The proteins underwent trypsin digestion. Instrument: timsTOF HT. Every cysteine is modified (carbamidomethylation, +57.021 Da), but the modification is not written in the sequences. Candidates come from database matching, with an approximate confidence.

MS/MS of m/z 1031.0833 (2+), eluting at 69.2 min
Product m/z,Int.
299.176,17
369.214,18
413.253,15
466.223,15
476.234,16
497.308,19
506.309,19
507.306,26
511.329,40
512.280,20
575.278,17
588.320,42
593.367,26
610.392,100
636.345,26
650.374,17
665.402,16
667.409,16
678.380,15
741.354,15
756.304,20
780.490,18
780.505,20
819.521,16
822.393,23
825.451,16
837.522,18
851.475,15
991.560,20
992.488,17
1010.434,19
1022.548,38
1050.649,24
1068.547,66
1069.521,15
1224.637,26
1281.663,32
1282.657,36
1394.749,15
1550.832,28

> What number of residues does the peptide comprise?
Peptide length = 21 residues.

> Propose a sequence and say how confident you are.
ANILVVGLGGVGSFAAEFLAR
How sure: very high

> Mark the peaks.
{"b6+": 610.392, "y10+": 1068.547, "b5+": 511.329, "y13+ 13C": 1282.657, "y13+": 1281.663, "y16+": 1550.832, "b6-NH3+": 593.367, "y12+": 1224.637, "b12+": 1050.649, "b8+": 780.505, "y4+": 506.309, "b9+": 837.522, "b3+": 299.176, "y17++": 825.451, "b9-H2O+": 819.521, "b7+": 667.409, "y14+": 1394.749}

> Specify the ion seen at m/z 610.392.
At m/z 610.392 the ion is b6+, which denotes the first 6 residues (ANILVV), charge 1+.

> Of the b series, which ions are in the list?
b3, b5, b6, b7, b8, b9 and b12.

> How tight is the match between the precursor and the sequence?
We calculate m/z 1031.0782, so the error is +4.9 ppm.

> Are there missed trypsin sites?
No, none.